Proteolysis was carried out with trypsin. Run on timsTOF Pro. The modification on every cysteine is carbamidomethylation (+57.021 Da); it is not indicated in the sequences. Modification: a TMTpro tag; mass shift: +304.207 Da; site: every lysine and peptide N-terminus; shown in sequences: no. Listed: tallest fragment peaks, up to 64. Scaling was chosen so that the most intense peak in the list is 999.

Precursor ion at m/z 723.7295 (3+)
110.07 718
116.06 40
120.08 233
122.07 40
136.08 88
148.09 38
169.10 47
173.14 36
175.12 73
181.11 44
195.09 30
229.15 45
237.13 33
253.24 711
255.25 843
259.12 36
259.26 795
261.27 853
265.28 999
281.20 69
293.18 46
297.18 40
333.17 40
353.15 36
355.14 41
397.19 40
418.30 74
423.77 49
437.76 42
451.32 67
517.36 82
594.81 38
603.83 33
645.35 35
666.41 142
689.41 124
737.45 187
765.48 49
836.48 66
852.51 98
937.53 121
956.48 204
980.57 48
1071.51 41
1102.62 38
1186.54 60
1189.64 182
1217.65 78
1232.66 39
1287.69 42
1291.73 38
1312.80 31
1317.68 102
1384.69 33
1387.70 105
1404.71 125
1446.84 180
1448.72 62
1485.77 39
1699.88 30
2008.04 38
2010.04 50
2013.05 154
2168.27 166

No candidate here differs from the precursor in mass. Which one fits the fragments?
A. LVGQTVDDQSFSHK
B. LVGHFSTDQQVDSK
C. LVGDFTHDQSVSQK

Answer C: LVGDFTHDQSVSQK.

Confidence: almost certain
Annotation:
m/z 110.07: immonium H
m/z 120.08: immonium F
m/z 418.30: b1
m/z 451.32: y1
m/z 517.36: b2
m/z 666.41: y3
m/z 689.41: b4
m/z 765.48: y4
m/z 836.48: b5
m/z 852.51: y5
m/z 937.53: b6
m/z 980.57: y6
m/z 1232.66: y8
m/z 1317.68: b9
m/z 1404.71: b10
m/z 1485.77: b11-H2O